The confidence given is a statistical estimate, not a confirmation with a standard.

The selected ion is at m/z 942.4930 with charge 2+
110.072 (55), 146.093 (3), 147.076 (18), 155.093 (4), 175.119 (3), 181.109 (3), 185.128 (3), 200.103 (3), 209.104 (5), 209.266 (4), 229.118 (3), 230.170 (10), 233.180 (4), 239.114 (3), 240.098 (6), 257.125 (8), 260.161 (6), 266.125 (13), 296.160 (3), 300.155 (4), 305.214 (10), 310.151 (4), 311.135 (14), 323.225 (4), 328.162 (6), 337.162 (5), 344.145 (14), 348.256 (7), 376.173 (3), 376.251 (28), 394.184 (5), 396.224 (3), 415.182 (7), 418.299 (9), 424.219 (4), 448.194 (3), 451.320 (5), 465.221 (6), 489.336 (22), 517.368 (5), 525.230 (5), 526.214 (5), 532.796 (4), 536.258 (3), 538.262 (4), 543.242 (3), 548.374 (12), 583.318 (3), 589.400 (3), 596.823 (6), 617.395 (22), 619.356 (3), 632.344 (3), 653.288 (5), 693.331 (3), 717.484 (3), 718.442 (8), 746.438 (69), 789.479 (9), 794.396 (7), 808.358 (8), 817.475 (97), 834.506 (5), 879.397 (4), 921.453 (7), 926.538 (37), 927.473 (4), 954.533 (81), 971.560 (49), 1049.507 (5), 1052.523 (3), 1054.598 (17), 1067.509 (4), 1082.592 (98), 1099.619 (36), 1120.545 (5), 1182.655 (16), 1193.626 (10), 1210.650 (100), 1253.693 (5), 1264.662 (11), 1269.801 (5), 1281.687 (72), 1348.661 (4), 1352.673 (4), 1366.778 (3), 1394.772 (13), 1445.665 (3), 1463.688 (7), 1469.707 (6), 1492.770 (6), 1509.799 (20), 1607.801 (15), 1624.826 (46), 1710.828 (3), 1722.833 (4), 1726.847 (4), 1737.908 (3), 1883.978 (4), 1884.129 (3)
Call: (+304.21)-ALQEAHQQALDDLQ
Confidence: 0.99
Calculated mass: 1882.9709 Da | Mass error: +0.3 ppm | Matched intensity: 77% | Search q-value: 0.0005 | Precursor neutral mass: 1882.971 Da | Specificity: one end was not made by the enzyme
Assigned peaks:
110.07	immonium H
147.08	y1
181.11	int AH-CO
185.13	int AL
200.10	int QA
209.10	int AH
229.12	int LD
257.13	int QQ
260.16	y2
266.13	int HQ
300.16	int ALD
305.21	whole tag
328.16	int QQA
337.16	int AHQ
344.15	int LDD
348.26	a1
376.25	b1
394.18	int HQQ
415.18	int ALDD
465.22	int AHQQ
489.34	b2
532.80	b7-H2O^2+
589.40	a3
596.82	b8-H2O^2+
617.40	b3
632.34	b9-H2O^2+
718.44	a4
746.44	b4
789.48	a5
817.48	b5
926.54	a6
954.53	b6
1049.51	y9-H2O
1054.60	a7
1067.51	y9
1082.59	b7
1120.55	y10-H2O
1182.66	a8
1193.63	b8-NH3
1210.65	b8
1253.69	a9
1264.66	b9-NH3
1281.69	b9
1366.78	a10
1394.77	b10
1492.77	b11-NH3
1509.80	b11
1607.80	b12-NH3
1624.83	b12
1737.91	b13
1883.98	prec

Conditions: The origin of the sample is Homo sapiens. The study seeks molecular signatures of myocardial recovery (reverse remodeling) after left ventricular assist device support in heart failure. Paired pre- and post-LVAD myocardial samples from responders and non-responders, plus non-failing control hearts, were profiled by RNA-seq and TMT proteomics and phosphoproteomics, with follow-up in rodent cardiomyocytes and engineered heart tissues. The peptides result from digestion with trypsin. Mass spectrometer used: Q Exactive HF-X. Multiply charged fragments may be listed at their singly charged m/z, since the data were charge-deconvoluted.